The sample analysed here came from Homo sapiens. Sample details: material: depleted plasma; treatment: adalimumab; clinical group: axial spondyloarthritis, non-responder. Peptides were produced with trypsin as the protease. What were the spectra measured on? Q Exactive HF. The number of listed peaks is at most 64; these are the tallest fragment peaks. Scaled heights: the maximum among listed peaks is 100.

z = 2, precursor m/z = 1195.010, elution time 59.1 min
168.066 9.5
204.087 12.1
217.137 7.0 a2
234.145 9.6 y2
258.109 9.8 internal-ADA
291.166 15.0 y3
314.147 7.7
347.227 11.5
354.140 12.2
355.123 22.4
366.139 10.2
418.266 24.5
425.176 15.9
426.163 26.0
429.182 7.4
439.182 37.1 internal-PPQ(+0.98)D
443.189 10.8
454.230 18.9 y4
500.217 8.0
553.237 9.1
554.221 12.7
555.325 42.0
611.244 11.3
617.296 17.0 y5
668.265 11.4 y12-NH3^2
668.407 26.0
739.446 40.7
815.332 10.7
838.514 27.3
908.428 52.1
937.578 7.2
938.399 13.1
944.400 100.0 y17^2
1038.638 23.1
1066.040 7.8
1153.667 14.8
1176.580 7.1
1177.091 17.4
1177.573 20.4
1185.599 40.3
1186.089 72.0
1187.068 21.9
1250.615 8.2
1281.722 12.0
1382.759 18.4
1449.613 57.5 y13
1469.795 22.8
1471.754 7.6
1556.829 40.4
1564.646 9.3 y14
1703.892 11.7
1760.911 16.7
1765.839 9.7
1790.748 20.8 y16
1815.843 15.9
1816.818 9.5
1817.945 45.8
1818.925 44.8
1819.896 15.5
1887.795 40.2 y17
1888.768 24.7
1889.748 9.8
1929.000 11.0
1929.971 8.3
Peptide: MLADAPPQ(+0.98)DPSC(+57.02)C(+57.02)SGALYYGSK
ID confidence: 0.90
Other possibilities: none close
Molecular formula: C101H153N25O36S3
Theoretical neutral mass: 2388.0072 Da
Explained intensity: 26%
Backbone bonds with an ion: 8 of 21
Observed mass: 2388.005 Da
Residues the ladder does not order: M1-A5, P7-Q8, P10-L17, S21-K22